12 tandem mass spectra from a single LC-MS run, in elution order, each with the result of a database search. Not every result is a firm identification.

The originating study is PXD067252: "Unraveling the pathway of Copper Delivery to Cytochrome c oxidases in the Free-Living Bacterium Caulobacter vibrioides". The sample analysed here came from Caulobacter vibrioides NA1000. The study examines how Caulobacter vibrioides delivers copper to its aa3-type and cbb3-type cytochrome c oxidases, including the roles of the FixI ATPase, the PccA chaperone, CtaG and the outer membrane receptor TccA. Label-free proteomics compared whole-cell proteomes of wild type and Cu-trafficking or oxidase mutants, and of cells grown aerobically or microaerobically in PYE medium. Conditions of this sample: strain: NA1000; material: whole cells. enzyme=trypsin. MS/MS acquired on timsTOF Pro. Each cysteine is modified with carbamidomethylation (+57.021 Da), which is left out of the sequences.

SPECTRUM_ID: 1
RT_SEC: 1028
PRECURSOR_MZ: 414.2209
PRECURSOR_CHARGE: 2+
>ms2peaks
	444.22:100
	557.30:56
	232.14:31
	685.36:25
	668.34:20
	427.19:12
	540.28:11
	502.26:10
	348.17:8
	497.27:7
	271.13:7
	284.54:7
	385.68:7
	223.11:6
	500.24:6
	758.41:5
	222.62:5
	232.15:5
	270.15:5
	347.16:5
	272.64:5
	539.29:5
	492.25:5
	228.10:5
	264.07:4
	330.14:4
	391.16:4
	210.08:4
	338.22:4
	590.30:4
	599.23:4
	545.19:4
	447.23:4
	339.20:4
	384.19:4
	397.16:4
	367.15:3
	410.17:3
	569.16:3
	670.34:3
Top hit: AAQLPDGR (prob. 99%)
Theoretical neutral mass: 826.4297 Da
Share of listed intensity explained: 68%
Organism: Caulobacter vibrioides
Ion assignments: 232.14 -> y2, 347.16 -> y3, 444.22 -> y4, 222.62 -> y4^2, 557.30 -> y5, 685.36 -> y6, 271.13 -> b3, 330.14 -> y3-NH3, 427.19 -> y4-NH3, 539.29 -> y5-H2O, 540.28 -> y5-NH3, 270.15 -> y5-H2O^2, 668.34 -> y6-NH3

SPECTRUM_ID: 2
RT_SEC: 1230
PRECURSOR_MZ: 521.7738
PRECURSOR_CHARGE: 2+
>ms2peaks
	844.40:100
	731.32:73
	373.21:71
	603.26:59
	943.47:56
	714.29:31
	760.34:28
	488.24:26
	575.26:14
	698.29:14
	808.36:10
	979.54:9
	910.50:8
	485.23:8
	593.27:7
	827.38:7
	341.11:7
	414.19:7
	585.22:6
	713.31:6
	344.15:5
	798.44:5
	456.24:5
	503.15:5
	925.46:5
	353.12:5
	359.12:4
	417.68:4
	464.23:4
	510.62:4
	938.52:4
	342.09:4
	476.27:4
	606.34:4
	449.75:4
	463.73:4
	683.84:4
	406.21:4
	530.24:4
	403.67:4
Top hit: VVLQDDPEK (prob. 99%)
Theoretical neutral mass: 1041.5342 Da
Share of listed intensity explained: 71%
Organism: Caulobacter vibrioides
Ion assignments: 373.21 -> y3, 488.24 -> y4, 603.26 -> y5, 731.32 -> y6, 844.40 -> y7, 943.47 -> y8, 713.31 -> y6-H2O, 714.29 -> y6-NH3, 827.38 -> y7-NH3, 414.19 -> y7-NH3^2, 925.46 -> y8-H2O, 463.73 -> y8-NH3^2, 359.12 -> internal QDD, 464.23 -> y8-NH3^2 13C

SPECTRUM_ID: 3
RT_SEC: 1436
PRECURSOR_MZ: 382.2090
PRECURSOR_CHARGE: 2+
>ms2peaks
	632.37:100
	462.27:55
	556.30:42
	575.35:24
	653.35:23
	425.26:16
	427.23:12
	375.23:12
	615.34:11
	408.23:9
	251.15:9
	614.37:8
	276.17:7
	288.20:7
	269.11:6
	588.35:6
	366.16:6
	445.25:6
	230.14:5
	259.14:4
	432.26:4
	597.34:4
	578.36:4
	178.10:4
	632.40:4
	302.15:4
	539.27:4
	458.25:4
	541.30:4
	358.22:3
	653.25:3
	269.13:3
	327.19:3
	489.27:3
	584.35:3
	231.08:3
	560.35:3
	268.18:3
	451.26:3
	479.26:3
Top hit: MGLSVTR (prob. 99%)
Theoretical neutral mass: 762.4058 Da
Share of listed intensity explained: 51%
Organism: Caulobacter vibrioides
Ion assignments: 276.17 -> y2, 375.23 -> y3, 462.27 -> y4, 575.35 -> y5, 632.37 -> y6, 302.15 -> b3, 614.37 -> y6-H2O, 615.34 -> y6-NH3

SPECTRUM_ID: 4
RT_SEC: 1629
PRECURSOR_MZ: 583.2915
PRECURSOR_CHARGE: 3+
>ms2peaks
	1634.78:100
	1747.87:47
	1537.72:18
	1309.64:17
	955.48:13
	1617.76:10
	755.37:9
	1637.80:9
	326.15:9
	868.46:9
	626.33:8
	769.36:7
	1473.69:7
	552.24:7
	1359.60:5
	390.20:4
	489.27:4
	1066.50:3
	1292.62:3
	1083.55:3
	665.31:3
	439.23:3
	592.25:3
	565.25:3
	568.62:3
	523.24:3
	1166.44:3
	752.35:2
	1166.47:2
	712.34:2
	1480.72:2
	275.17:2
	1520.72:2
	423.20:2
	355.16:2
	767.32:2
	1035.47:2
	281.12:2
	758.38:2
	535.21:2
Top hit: LPGGNPEQSIEHVDAGK (prob. 99%)
Theoretical neutral mass: 1746.8537 Da
Share of listed intensity explained: 86%
Organism: Caulobacter vibrioides
Ion assignments: 275.17 -> y3, 390.20 -> y4, 489.27 -> y5, 626.33 -> y6, 755.37 -> y7, 868.46 -> y8, 955.48 -> y9, 1083.55 -> y10, 1309.64 -> y12, 712.34 -> y13^2, 1480.72 -> y14, 1537.72 -> y15, 769.36 -> y15^2, 1634.78 -> y16, 439.23 -> b5, 665.31 -> b7, 1473.69 -> b14, 1066.50 -> y10-NH3, 1292.62 -> y12-NH3, 1520.72 -> y15-NH3, 1617.76 -> y16-NH3, 1747.87 -> parent, 326.15 -> internal PGGN, 355.16 -> internal PEQ, 423.20 -> internal HVDA

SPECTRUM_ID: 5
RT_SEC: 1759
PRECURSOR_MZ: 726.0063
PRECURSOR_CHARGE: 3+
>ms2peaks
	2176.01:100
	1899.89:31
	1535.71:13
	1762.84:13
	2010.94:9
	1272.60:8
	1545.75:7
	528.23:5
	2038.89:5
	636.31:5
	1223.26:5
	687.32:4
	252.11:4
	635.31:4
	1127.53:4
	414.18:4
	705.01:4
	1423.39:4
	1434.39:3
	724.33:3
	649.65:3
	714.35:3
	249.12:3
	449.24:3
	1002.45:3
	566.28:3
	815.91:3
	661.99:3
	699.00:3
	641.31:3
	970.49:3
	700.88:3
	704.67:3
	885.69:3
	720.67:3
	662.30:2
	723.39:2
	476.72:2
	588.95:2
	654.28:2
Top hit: FEHNITYHTM(ox)LHAQFDR (prob. 90%)
Theoretical neutral mass: 2174.9956 Da
Share of listed intensity explained: 66%
Organism: Caulobacter vibrioides
Ion assignments: 636.31 -> y5, 1535.71 -> y12, 1762.84 -> y14, 1899.89 -> y15, 414.18 -> b3, 528.23 -> b4, 641.31 -> b5, 815.91 -> y13-H2O^2, 2010.94 -> y16-H2O, 724.33 -> b6-H2O, 249.12 -> a2, 2176.01 -> parent

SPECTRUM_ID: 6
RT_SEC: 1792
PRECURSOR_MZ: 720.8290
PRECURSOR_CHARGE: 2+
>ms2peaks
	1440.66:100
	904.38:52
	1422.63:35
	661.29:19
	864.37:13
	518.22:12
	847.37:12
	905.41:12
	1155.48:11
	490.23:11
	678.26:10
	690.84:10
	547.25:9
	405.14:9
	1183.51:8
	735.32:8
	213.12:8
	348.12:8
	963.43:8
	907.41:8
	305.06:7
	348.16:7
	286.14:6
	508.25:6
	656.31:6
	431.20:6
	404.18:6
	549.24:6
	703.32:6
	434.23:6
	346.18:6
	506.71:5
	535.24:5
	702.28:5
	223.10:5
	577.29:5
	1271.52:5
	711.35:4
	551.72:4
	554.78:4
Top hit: EKGYVEWDMAGR (prob. 90%)
Theoretical neutral mass: 1439.6503 Da
Share of listed intensity explained: 33%
Organism: Caulobacter vibrioides
Ion assignments: 549.24 -> y5, 735.32 -> y6, 864.37 -> y7, 963.43 -> y8, 1183.51 -> y10, 656.31 -> y11^2, 577.29 -> b5, 1440.66 -> parent
Likely also present: GLDSYGWNDEGAR (2+, m/z 720.31): 286.14 -> b3, 547.25 -> y5, 661.29 -> y6, 847.37 -> y7, 904.38 -> y8

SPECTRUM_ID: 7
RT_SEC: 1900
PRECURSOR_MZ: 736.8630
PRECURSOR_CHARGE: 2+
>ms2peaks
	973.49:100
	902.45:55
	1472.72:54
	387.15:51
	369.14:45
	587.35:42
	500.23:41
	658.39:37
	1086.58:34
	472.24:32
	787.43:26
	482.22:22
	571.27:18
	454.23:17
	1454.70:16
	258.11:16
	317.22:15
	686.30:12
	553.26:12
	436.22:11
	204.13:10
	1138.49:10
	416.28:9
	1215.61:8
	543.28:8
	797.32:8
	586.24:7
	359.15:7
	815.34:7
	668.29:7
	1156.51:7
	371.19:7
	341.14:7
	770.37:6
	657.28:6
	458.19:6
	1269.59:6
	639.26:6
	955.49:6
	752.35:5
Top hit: EGAEIADEAGNVIGK (prob. 99%)
Theoretical neutral mass: 1471.7155 Da
Share of listed intensity explained: 88%
Organism: Caulobacter vibrioides
Ion assignments: 204.13 -> y2, 317.22 -> y3, 416.28 -> y4, 587.35 -> y6, 658.39 -> y7, 787.43 -> y8, 902.45 -> y9, 973.49 -> y10, 1086.58 -> y11, 1215.61 -> y12, 258.11 -> b3, 387.15 -> b4, 500.23 -> b5, 571.27 -> b6, 686.30 -> b7, 815.34 -> b8, 1156.51 -> b12, 1269.59 -> b13, 955.49 -> y10-H2O, 369.14 -> b4-H2O, 482.22 -> b5-H2O, 553.26 -> b6-H2O, 668.29 -> b7-H2O, 797.32 -> b8-H2O, 1138.49 -> b12-H2O, 359.15 -> a4, 472.24 -> a5, 1472.72 -> parent, 371.19 -> internal GAEI

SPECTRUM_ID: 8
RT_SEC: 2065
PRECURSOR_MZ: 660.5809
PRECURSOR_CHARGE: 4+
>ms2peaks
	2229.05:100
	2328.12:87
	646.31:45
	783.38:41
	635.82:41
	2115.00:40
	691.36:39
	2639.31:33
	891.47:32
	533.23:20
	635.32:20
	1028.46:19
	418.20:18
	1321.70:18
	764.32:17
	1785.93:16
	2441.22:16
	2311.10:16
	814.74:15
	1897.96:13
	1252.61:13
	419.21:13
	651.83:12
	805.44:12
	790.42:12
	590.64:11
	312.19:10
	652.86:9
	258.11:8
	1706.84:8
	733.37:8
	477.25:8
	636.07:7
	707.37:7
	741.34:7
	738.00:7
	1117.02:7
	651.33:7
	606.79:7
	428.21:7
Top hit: TPIVNGCEFRPGLAVSSAHIDNER (prob. 90%)
Theoretical neutral mass: 2638.2922 Da
Share of listed intensity explained: 59%
Organism: Caulobacter vibrioides
Ion assignments: 418.20 -> y3, 533.23 -> y4, 646.31 -> y5, 783.38 -> y6, 1028.46 -> y9, 733.37 -> y14^2, 1897.96 -> y17, 2115.00 -> y19, 2229.05 -> y20, 2328.12 -> y21, 2441.22 -> y22, 635.32 -> y23^4, 312.19 -> b3, 2311.10 -> y21-NH3, 2639.31 -> parent

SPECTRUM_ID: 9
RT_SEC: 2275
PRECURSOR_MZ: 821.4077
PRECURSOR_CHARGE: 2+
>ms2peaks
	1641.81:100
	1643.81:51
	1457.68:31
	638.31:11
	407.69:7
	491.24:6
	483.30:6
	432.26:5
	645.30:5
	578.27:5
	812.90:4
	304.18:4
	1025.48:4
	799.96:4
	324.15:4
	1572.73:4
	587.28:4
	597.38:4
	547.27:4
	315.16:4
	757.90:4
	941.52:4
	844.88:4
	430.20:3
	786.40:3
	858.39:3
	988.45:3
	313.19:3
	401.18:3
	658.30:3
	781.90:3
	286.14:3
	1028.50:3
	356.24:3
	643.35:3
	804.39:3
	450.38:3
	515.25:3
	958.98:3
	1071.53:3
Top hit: AIGLDFDGSKFGMGAR (prob. 90%)
Theoretical neutral mass: 1640.7981 Da
Share of listed intensity explained: 50%
Organism: Caulobacter vibrioides
Ion assignments: 491.24 -> y5, 638.31 -> y6, 1025.48 -> y10, 1457.68 -> y14, 578.27 -> y11-NH3^2, 858.39 -> b9-H2O, 812.90 -> parent-NH3^2, 1641.81 -> parent

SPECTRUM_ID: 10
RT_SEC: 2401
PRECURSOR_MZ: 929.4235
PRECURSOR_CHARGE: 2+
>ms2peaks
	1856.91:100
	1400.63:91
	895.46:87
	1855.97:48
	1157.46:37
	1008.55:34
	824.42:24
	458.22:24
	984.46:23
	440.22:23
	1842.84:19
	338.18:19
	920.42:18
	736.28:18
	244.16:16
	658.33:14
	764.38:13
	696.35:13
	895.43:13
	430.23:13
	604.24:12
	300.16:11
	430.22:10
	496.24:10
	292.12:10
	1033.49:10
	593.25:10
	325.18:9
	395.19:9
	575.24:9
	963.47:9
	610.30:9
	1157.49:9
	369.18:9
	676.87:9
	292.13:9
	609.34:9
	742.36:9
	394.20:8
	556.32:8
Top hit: EGLSAPMGMGYEYLDPK (prob. 90%)
Theoretical neutral mass: 1856.8325 Da
Share of listed intensity explained: 27%
Organism: Caulobacter vibrioides
Ion assignments: 244.16 -> y2, 764.38 -> y6, 984.46 -> y8, 1400.63 -> y12, 300.16 -> b3, 458.22 -> b5, 369.18 -> b4-H2O, 440.22 -> b5-H2O, 920.42 -> parent-H2O^2

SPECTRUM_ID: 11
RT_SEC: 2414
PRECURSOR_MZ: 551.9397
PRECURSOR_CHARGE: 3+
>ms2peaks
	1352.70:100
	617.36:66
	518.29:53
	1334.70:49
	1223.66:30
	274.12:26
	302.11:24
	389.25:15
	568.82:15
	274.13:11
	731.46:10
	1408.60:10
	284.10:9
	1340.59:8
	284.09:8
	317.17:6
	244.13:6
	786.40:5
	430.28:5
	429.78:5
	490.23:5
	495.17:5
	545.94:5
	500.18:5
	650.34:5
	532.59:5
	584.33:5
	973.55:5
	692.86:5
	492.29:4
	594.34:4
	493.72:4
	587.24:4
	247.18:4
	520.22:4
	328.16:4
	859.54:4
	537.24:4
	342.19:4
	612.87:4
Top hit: DWESYDKIVETLR (prob. 99%)
Theoretical neutral mass: 1652.8046 Da
Share of listed intensity explained: 77%
Organism: Caulobacter vibrioides
Ion assignments: 389.25 -> y3, 518.29 -> y4, 617.36 -> y5, 429.78 -> y7^2, 973.55 -> y8, 568.82 -> y9^2, 1223.66 -> y10, 1352.70 -> y11, 302.11 -> b2, 1334.70 -> y11-H2O, 284.10 -> b2-H2O, 500.18 -> b4-H2O, 274.12 -> a2, 545.94 -> parent-H2O^3, 244.13 -> internal DK, 495.17 -> internal ESYD, 430.28 -> y7^2 13C

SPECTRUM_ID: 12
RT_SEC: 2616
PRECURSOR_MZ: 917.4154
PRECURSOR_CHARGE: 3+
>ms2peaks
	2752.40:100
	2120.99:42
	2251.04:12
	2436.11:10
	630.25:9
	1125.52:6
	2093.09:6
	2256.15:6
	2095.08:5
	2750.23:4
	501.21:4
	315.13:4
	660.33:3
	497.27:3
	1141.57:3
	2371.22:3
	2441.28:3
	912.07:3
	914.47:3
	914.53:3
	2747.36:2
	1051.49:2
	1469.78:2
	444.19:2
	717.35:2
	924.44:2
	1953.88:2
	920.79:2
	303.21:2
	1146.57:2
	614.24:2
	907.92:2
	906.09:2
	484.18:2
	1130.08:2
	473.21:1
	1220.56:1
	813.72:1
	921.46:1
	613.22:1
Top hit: ADQWEPEELYWGPESTWLDDKR (prob. 60%)
Ion assignments: 303.21 -> y2, 2120.99 -> y17, 1125.52 -> y18^2, 2436.11 -> y19, 315.13 -> b3, 501.21 -> b4, 630.25 -> b5, 484.18 -> b4-NH3, 613.22 -> b5-NH3, 473.21 -> a4, 2750.23 -> parent